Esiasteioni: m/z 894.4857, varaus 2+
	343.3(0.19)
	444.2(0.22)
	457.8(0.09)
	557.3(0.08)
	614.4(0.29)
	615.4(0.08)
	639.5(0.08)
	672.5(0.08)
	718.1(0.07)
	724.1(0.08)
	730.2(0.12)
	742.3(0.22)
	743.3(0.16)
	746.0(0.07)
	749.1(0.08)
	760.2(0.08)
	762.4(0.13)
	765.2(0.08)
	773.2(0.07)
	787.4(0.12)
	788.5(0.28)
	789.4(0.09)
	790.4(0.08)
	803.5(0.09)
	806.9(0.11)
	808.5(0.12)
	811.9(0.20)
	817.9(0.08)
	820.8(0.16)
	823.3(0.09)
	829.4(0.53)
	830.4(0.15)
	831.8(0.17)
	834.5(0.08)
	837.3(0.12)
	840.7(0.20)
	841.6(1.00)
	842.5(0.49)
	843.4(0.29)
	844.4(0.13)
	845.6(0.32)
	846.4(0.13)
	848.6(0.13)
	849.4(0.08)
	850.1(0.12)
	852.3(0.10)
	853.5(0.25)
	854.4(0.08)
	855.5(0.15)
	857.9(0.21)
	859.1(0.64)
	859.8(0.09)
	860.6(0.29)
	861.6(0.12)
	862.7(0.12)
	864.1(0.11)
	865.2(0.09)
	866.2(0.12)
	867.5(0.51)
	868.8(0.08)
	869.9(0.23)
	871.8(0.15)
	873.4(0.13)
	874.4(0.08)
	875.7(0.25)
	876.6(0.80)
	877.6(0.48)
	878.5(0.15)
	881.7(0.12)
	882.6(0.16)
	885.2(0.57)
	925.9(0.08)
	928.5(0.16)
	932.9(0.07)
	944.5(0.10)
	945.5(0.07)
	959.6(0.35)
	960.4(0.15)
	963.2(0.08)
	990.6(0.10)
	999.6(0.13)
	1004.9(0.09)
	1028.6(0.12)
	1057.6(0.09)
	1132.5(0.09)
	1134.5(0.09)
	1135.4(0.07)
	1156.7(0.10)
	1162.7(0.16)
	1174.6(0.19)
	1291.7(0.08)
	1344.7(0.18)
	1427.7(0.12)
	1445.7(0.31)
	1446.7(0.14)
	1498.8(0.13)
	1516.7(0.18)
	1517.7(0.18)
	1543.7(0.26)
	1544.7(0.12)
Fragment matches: 343.3 -> y3 +APR; 444.2 -> y4 +T; 557.3 -> y5 +L; 614.4 -> y6 +G; 742.3 -> y7 +Q; 829.4 -> y8 +S; 928.5 -> y9 +V; 999.6 -> y10 +A; 1162.7 -> y11 +Y; 1291.7 -> y12 +E; 746.0 -> y14++ +AQ; 860.6 -> b8; 959.6 -> b9 +V; 1174.6 -> b11 +SQ; 1344.7 -> b13 +GL; 1445.7 -> b14 +T; 1516.7 -> b15 +A; 1028.6 -> b10-H2O; 1156.7 -> b11-H2O; 1427.7 -> b14-H2O; 1498.8 -> b15-H2O; 885.2 -> prec-H2O++; 615.4 -> y6 13C; 830.4 -> y8 13C; 861.6 -> b8 13C; 960.4 -> b9 13C; 1446.7 -> b14 13C; 1517.7 -> b15 13C
ID: LLAAQEYAVSQGLTAPR (confidence 0.99)
Modified residues: none
Calculated mass: 1786.9577 Da
Error: -0.5 ppm
Intensity explained: 31%
Cleavages seen: 12 of 16
Precursor neutral mass: 1786.957 Da

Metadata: Cleavage enzyme: trypsin. Tandem mass spectra were obtained by CID. Fragment masses are of low resolution, good to about 0.5 m/z.